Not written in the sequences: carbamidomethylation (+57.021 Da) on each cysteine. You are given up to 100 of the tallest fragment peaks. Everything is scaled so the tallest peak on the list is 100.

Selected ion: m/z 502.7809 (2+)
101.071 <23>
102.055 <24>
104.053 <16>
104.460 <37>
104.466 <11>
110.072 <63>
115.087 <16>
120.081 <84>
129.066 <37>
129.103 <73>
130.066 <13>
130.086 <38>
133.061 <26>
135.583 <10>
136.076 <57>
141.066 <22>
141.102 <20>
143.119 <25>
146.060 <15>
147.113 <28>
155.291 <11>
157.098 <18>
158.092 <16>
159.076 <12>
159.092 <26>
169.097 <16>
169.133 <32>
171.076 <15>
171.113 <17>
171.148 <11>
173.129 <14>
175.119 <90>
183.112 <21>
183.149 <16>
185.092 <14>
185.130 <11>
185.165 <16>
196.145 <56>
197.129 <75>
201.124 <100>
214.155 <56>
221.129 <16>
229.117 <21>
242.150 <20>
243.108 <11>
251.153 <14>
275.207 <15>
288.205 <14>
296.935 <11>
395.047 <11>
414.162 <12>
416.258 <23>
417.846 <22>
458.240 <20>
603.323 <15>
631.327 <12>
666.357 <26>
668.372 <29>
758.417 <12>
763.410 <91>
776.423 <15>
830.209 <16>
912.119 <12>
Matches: {"QLPSYGALR": "99%"}
Modifications: none
Precursor mass error: +2.2 ppm
Intensity explained: 24%
From protein: Pyridoxal phosphate homeostasis protein (L490_2686, A0ABR4RE33)
Position in protein: 170-178
Taxon: Bordetella bronchiseptica
Observed mass: 1003.547 Da
Stretches of unproven order: Q1-L2, S4-Y5, G6-A7
Fragment matches:
y7 763.410
y1 175.119
imm. Y 136.076
a2 214.155
y6 666.357
y4 416.258
a1 101.071
b2 242.150
y1-NH3 158.092
y2 288.205

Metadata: The analysed material came from Bordetella bronchiseptica. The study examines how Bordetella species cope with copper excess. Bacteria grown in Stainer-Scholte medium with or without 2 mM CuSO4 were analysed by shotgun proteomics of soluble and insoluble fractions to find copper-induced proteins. The sample: material: cells; medium: Stainer-Scholte medium. enzyme=trypsin. The mass spectrometer used for acquisition was Q Exactive.